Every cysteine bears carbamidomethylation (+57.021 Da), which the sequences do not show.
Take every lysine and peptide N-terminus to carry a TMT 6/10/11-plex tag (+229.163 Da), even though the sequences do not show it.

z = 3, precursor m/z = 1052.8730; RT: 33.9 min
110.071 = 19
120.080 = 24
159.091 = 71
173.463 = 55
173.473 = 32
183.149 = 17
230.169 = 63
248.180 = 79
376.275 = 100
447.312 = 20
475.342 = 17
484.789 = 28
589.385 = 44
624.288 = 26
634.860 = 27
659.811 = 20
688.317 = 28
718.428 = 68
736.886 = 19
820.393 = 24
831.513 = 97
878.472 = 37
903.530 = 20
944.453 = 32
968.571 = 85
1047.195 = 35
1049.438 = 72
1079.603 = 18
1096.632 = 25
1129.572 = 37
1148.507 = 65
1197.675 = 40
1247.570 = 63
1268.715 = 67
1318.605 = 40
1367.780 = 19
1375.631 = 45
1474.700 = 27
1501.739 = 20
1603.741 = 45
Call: SN[-17.0265]GSGTMSDVVAGVEWVATQHLENVK 0.60
Precursor neutral mass: 3155.597 Da
Matched peaks: y1 (376.275), y2 (475.342), y3 (589.385), y4 (718.428), y5 (831.513), y6 (968.571), y6++ (484.789), y7 (1096.632), y8 (1197.675), y9 (1268.715), y9++ (634.860), y10 (1367.780), b9 (1049.438), b10 (1148.507), b11 (1247.570), b12 (1318.605), b13 (1375.631), b14 (1474.700), b15 (1603.741), y7-NH3 (1079.603), p-NH3+++ (1047.195), imm H (110.071), imm W (159.091), cleaved tag (230.169)

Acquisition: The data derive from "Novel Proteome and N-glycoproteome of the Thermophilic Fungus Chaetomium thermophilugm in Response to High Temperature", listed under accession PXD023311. The biological material was derived from Thermochaetoides thermophila. Recorded for this sample: strain: CGMCC 3.17990; material: mycelium; medium: CCM medium; time: 3 days growth; temperature: 30, 50 and 55 °C mixed in one TMT set; fraction: 8. Digestion: trypsin. MS instrument: Q Exactive Plus | fragmentation: HCD.